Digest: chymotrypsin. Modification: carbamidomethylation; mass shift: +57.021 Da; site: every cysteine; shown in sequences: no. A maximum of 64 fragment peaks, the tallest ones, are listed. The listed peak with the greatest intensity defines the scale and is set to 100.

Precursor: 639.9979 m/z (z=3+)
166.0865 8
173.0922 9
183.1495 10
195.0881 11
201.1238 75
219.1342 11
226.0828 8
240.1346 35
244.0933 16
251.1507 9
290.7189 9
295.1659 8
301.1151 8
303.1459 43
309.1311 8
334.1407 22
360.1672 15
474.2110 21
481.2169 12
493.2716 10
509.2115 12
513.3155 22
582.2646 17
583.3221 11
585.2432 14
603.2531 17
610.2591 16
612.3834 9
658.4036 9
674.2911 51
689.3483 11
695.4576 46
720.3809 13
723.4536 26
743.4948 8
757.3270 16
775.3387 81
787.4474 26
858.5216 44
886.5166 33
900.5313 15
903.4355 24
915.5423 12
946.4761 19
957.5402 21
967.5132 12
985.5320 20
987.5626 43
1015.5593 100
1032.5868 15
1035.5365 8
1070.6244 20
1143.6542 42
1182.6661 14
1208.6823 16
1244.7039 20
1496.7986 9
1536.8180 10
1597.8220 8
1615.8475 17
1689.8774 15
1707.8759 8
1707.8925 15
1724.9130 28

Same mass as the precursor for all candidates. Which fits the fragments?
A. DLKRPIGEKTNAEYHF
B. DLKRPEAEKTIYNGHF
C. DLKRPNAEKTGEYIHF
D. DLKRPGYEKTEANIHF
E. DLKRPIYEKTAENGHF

DLKRPIYEKTAENGHF, listed as E. Matched fragment ions of the b and y series: 6 for A, 7 for B, 5 for C, 5 for D and 16 for E.

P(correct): 0.99
Peak identities: [(166.0865, "y(1)+"), (173.0922, "internal TA"), (195.0881, "internal GH"), (201.1238, "a(2)+"), (226.0828, "internal EN-H2O"), (244.0933, "internal EN"), (301.1151, "internal ENG"), (303.1459, "y(2)+"), (309.1311, "internal NGH"), (360.1672, "y(3)+"), (474.2110, "y(4)+"), (513.3155, "b(4)+"), (585.2432, "y(5)-H2O+"), (603.2531, "y(5)+"), (674.2911, "y(6)+"), (695.4576, "a(6)+"), (723.4536, "b(6)+"), (757.3270, "y(7)-H2O+"), (775.3387, "y(7)+"), (858.5216, "a(7)+"), (886.5166, "b(7)+"), (903.4355, "y(8)+"), (987.5626, "a(8)+"), (1015.5593, "b(8)+"), (1143.6542, "b(9)+"), (1244.7039, "b(10)+"), (1615.8475, "b(14)+"), (1689.8774, "y(14)+")]